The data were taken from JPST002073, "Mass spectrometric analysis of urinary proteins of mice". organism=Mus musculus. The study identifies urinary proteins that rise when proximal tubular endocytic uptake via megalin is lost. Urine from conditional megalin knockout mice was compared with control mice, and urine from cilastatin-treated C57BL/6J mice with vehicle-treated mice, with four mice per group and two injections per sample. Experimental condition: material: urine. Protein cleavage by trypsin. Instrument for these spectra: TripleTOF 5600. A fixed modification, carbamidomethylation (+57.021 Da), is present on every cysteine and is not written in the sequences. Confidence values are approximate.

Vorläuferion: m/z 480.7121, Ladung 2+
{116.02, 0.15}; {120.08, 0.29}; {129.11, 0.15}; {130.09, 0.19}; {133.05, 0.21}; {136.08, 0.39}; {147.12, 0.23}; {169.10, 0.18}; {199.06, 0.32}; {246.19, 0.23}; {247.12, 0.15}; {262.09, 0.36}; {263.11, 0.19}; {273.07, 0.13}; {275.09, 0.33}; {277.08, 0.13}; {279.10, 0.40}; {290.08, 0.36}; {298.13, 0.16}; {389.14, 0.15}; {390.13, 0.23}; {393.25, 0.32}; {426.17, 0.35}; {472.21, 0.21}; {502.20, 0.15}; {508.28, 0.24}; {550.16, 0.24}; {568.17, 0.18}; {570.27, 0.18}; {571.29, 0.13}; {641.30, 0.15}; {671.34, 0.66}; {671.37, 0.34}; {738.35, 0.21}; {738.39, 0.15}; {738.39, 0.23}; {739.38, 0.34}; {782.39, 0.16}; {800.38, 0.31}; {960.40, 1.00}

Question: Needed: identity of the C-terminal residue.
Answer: Lysine, K.

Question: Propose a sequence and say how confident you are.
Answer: {"CEYDFVK": 0.95}

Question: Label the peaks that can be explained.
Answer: 120.08 -> immonium F, 262.09 -> a2, 290.08 -> b2, 393.25 -> y3, 426.17 -> internal YDF, 508.28 -> y4, 550.16 -> b4-18, 568.17 -> b4, 671.34 -> y5, 800.38 -> y6

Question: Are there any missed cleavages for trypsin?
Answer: Missed sites: 0.

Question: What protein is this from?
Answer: Mannan-binding lectin serine protease 2 (Masp2, Q91WP0), residues 72 to 78.

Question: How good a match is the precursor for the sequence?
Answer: The mass error is +3.9 ppm, as the calculated m/z is 480.7102.

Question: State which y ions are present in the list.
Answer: y3, y4, y5 and y6.